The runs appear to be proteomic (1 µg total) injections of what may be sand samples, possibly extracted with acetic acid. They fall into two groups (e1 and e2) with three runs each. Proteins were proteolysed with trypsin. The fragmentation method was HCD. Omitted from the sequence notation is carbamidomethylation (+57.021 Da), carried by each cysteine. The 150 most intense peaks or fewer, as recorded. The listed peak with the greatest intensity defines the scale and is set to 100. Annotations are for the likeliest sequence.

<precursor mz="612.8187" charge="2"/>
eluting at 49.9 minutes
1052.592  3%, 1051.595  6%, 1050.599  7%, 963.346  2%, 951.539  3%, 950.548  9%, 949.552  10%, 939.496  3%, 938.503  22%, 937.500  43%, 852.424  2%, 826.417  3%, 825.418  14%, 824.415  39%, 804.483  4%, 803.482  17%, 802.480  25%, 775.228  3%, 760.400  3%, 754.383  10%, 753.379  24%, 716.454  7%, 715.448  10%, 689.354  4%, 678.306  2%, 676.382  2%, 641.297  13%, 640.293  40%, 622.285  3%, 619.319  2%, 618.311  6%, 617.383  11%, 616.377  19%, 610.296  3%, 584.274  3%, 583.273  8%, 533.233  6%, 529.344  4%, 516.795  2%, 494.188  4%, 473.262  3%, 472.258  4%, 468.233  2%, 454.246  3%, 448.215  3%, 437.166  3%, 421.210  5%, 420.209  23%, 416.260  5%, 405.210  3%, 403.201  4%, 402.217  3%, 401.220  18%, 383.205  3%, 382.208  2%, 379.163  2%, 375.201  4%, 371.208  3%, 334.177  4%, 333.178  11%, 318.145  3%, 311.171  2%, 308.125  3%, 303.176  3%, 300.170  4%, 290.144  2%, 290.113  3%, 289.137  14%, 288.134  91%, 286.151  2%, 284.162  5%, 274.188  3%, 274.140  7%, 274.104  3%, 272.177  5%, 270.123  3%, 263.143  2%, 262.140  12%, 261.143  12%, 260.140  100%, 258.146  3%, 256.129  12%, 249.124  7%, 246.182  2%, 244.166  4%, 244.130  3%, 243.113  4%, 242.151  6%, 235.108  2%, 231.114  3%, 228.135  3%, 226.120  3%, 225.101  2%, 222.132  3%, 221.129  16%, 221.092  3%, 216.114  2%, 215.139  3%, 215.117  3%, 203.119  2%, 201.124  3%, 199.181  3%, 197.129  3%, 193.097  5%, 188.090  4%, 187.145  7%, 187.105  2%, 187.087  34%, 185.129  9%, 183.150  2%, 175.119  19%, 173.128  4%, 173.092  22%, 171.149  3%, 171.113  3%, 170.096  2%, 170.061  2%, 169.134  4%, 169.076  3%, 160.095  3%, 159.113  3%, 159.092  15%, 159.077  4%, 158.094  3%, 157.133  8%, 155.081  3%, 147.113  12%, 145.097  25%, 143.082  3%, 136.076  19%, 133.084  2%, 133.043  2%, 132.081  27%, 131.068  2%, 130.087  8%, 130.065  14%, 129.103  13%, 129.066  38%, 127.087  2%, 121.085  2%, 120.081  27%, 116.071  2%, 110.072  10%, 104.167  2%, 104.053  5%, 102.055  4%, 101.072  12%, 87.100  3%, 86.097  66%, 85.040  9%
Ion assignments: Imm-L/I = 86.097 | Imm-L/I iso1 = 87.100 | y1-H2O = 129.103 | y1-NH3 = 130.087 | Imm-Y = 136.076 | y1 = 147.113 | int. LA-CO = 157.133 | int. SA = 159.077 | Imm-W = 159.092 | Imm-W iso1 = 160.095 | int. IG = 171.113 | int. LA = 185.129 | int. GY-CO = 193.097 | int. GY = 221.092 | int. AIG = 242.151 | y2-H2O = 244.130 | a2 = 260.140 | a2 iso1 = 261.143 | y2 = 262.140 | y2 iso1 = 263.143 | b2-H2O = 270.123 | int. WL-CO = 272.177 | int. SAD = 274.104 | b2 = 288.134 | b2 iso1 = 289.137 | int. GYS-H2O = 290.113 | int. WL = 300.170 | int. GYS = 308.125 | y3 = 333.178 | int. IGY = 334.177 | int. WLA = 371.208 | int. GYSA = 379.163 | b3-H2O = 383.205 | b3 = 401.220 | int. AIGY = 405.210 | y4 = 420.209 | int. YSAD = 437.166 | b4-H2O = 454.246 | b4 = 472.258 | b4 iso1 = 473.262 | y5 = 583.273 | y5 iso1 = 584.274 | y6-H2O = 622.285 | y6 = 640.293 | y6 iso1 = 641.297 | y7 = 753.379 | y7 iso1 = 754.383 | y8 = 824.415 | y8 iso1 = 825.418 | y8 iso2 = 826.417 | y9 = 937.500 | y9 iso1 = 938.503
Best candidate: TWLAIGYSADK
Certainty: firm
Alternatives: none close
Precursor error: +3.4 ppm
Measured neutral mass: 1223.623 Da
Residues the ladder does not order: T1-W2
Further peaks fit a co-eluting peptide: TATFSVSILQR/2 at m/z 611.85, with b2 = 173.092 | y1 = 175.119 | b3 = 274.140 | y2 = 303.176 | y3 = 416.260 | b4 = 421.210 | y4 = 529.344 | y5 = 616.377 | y6 = 715.448 | y7 = 802.480 | y8 = 949.552 | y9 = 1050.599